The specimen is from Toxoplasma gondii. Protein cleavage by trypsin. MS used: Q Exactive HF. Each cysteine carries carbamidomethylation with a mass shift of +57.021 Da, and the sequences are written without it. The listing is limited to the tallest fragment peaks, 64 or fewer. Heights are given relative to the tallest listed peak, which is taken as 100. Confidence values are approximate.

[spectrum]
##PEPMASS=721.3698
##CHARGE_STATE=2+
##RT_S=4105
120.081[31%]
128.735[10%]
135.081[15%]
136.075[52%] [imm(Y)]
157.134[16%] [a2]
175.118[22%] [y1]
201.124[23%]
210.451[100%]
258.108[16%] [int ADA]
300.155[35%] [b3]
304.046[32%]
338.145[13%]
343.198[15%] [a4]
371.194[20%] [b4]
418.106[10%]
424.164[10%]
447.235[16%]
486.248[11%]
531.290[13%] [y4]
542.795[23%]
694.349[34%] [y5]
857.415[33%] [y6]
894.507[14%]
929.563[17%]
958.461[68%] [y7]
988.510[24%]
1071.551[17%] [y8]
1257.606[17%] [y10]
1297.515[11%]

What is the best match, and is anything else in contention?
1. LADALTYYIQDR (confidence 99%)

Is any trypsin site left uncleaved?
No missed sites.

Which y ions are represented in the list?
y1, y4, y5, y6, y7, y8 and y10.